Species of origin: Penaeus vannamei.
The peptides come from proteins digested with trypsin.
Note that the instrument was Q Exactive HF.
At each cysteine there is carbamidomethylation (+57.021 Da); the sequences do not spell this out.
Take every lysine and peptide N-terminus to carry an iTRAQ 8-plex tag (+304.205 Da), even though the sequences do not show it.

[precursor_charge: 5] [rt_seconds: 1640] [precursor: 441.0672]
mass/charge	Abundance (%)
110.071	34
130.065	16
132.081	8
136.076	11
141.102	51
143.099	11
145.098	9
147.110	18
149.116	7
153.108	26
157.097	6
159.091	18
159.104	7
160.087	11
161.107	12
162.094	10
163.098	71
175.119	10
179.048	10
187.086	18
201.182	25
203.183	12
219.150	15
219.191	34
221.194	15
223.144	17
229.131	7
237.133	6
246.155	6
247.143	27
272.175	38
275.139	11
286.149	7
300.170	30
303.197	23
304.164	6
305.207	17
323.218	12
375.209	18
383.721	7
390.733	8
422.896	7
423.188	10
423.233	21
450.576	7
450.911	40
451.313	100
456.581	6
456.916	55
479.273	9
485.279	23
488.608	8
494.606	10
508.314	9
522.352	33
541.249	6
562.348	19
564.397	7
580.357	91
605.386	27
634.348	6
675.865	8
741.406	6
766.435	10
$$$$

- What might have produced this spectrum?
  YKDHDTIVVAK 95%

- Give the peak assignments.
  451.313 -> y1 | 456.916 -> b6^3+ | 110.071 -> imm(H) | 522.352 -> y2 | 423.233 -> b5^3+ | 136.076 -> imm(Y) | 494.606 -> b7^3+ | 508.314 -> b3^2+ | 675.865 -> b6-H2O^2+ | 634.348 -> b5^2+ | 741.406 -> b7^2+

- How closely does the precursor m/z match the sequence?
  The calculated m/z equals 441.0670; accordingly, the error equals +0.6 ppm.

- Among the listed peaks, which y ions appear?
  y1 and y2.

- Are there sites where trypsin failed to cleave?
  1: after K2.

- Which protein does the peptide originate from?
  Protein disulfide-isomerase (C7M84_022855, A0A423U5I3), residues 445 to 455.